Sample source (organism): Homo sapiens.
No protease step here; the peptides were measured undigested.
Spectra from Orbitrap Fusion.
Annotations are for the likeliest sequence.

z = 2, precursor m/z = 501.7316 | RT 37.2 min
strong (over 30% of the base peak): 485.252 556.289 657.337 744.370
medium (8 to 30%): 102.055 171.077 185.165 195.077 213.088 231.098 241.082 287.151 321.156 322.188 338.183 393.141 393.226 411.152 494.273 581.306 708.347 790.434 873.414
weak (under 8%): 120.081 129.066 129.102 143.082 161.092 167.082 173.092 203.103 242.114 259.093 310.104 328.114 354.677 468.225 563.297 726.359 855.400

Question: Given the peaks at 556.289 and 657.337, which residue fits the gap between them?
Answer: A gap of 101.048 fits threonine (T), residue mass 101.048.

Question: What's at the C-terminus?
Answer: Tyrosine, Y.

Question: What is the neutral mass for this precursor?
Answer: From (m/z − 1.00728) × 2 we get 1001.449 Da.

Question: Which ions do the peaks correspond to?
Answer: y6 (744.370), y4 (556.289), y3 (485.252), y5 (657.337), a2 (231.098), b2-H2O (241.082), y2 (338.183), y2-NH3 (321.156), a1 (102.055), y7 (873.414), Imm-F (120.081), y6-H2O (726.359), y7-H2O (855.400), internal TA (173.092), b2 (259.093), b3-H2O (328.114), y3-NH3 (468.225)

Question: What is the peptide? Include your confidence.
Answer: {"EESTAFRY": "99%"}

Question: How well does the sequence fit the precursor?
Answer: With a calculated m/z of 501.7300, the error comes to +3.2 ppm.